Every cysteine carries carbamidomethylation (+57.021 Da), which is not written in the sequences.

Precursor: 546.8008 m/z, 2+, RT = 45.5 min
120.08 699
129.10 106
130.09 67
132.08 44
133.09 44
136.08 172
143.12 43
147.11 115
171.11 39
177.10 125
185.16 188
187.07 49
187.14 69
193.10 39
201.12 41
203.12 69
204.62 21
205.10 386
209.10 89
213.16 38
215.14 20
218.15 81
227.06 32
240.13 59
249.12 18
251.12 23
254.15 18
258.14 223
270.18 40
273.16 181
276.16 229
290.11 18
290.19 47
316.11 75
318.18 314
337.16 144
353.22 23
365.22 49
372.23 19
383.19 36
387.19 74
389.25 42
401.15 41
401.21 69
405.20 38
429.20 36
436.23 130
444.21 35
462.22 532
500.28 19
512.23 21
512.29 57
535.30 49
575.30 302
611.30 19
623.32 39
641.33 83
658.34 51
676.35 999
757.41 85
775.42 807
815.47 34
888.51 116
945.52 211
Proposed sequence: FGIVTIGEEK
Conf.: 99%
Modified residues: none
Elemental formula: C50H81N11O16
Calculated monoisotopic mass: 1091.5863 Da
Explained intensity: 77%
Protein: Neuronal membrane glycoprotein M6-a (GPM6A, P51674)
Residues whose order the peaks leave open: none
Labelled peaks: y1 +K 147.11; y2 +E 276.16; y3 +E 405.20; y4 +G 462.22; y5 +I 575.30; y6 +T 676.35; y7 +V 775.42; y8 +I 888.51; y9 +G 945.52; b2 +FG 205.10; b3 +I 318.18; y1-H2O 129.10; y1-NH3 130.09; y2-H2O 258.14; y3-H2O 387.19; y4-H2O 444.21; y6-H2O 658.34; y7-H2O 757.41; a2 177.10; a3 290.19; int. GI-CO 143.12; int. GI 171.11; int. IV-CO 185.16; int. GE 187.07; int. TI-CO 187.14; int. VT 201.12; int. IV 213.16; int. TI 215.14; int. GIV 270.18; int. GEE 316.11; immonium F 120.08

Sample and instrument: Sample organism: Homo sapiens. The data were collected using HCD fragmentation.